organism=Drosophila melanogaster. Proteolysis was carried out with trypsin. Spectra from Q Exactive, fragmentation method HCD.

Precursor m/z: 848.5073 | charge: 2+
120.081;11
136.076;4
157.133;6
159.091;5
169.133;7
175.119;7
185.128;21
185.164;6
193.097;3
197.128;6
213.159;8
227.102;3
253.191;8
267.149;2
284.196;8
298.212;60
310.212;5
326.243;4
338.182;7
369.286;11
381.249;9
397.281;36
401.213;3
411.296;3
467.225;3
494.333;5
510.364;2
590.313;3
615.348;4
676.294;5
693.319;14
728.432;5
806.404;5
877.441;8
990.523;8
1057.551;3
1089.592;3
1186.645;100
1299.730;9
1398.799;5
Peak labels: 175.119: y1, 338.182: y2, 467.225: y3, 693.319: y5, 806.404: y6, 877.441: y7, 990.523: y8, 1089.592: y9, 1186.645: y10, 1299.730: y11, 1398.799: y12, 185.128: b2, 298.212: b3, 397.281: b4, 510.364: b5, 676.294: y5-NH3, 157.133: a2, 369.286: a4, 169.133: int PV-CO, 185.164: int IV-CO, 197.128: int PV, 213.159: int IV, 227.102: int PE, 284.196: int VLA, 310.212: int VIP, 326.243: int LIV, 381.249: int PVLA, 494.333: int PVLAI, 136.076: imm. Y
Peptide: ALIVIPVLAIPEEYR (prob. 0.99)
Elemental formula: C81H134N18O21
Bond coverage: 12 of 14
Organism: Drosophila melanogaster
Precursor neutral mass: 1695.000 Da
Stretches of unproven order: A1-L2, P11-E12